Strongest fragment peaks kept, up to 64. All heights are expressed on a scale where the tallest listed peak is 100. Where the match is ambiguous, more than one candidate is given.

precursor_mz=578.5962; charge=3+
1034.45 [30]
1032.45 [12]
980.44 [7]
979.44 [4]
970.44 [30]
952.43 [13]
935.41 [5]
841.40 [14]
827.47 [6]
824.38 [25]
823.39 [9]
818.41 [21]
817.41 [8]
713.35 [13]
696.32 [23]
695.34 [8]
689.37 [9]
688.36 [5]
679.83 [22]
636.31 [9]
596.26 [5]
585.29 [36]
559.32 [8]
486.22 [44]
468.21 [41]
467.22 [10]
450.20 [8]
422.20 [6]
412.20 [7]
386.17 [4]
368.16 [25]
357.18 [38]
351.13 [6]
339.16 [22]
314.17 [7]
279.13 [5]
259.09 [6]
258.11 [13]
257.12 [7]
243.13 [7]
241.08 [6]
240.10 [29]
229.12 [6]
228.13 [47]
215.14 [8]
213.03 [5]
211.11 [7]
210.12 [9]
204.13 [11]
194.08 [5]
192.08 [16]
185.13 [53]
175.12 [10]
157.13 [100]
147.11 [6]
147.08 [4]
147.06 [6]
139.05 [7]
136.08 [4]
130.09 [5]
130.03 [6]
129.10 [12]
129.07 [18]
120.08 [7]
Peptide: GASC[Carbamidomethyl]SGEEEGARLPEGK, 90%
Molecular formula: C68H112N22O29S; Calculated monoisotopic mass: 1732.7686 Da; Error: -1.1 ppm; Explained intensity: 9%; Backbone bonds with an ion: 6 of 16; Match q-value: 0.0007; Species: Mus musculus; Precursor neutral mass: 1732.767 Da; Residues whose order the peaks leave open: G1-A2, S3-C4, G6-E9, G10-E15
Peak assignments: y1 (147.11), y2 (204.13), y8 (827.47), y12^2 (636.31), y13^2 (679.83), b2 (129.07), y1-18 (129.10), y1-17 (130.09)

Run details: Organism of origin: Mus musculus. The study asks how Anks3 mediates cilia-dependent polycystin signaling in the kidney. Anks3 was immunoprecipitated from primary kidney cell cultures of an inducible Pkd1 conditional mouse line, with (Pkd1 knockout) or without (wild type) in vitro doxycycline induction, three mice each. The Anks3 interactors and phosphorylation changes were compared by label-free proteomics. Recorded for this sample: strain: Pkd1 flox/flox; Pax8rtTA; TetOCre; material: primary kidney cell culture; extract: anti-Anks3 immunoprecipitate, 75 kDa gel band. The protease here was trypsin. Instrument for these spectra: Q Exactive Plus.